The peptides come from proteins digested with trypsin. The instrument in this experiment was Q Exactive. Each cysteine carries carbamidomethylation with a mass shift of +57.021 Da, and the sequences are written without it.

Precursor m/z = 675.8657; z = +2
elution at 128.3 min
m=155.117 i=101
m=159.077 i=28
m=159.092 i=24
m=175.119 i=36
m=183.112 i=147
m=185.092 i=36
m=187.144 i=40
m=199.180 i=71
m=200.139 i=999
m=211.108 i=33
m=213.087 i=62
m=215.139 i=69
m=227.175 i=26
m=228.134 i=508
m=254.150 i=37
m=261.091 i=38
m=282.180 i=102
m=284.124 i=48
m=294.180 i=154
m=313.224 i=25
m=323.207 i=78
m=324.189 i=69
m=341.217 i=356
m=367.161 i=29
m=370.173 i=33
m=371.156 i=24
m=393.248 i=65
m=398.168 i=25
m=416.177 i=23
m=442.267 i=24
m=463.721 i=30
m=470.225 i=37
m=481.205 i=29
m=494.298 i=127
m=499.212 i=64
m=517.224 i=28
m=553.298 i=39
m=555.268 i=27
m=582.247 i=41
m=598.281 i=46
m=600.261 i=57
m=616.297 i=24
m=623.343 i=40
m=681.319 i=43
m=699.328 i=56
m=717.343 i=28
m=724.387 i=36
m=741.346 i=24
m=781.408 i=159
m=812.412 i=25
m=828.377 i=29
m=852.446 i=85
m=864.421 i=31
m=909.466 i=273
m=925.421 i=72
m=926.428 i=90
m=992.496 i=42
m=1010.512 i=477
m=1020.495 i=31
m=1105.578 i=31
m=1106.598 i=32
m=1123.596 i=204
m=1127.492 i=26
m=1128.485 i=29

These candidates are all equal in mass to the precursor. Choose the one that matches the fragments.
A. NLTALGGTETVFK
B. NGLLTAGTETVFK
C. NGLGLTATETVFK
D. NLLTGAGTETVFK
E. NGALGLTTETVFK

The answer is D, NLLTGAGTETVFK. In terms of matched b and y ions, the counts are 8 for A, 7 for B, 5 for C, 13 for D and 5 for E.

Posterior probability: 0.99
Peak labels:
  159.077 TG internal
  187.144 LT-CO internal
  200.139 a_2
  211.108 b_2-NH3
  215.139 LT internal
  228.134 b_2
  294.180 y_2
  313.224 a_3
  323.207 b_3-H2O
  324.189 b_3-NH3
  341.217 b_3
  393.248 y_3
  442.267 b_4
  494.298 y_4
  553.298 b_6-NH3
  623.343 y_5
  724.387 y_6
  781.408 y_7
  852.446 y_8
  909.466 y_9
  992.496 y_10-H2O
  1010.512 y_10
  1105.578 y_11-H2O
  1123.596 y_11
Probable second peptide in the scan: LLPDATVAISDPSWENHR, charge 3, m/z 674.34; its peaks: y_1 175.119, b_2 227.175, y_5 741.346, y_6 828.377, y_7 925.421, y_9 1127.492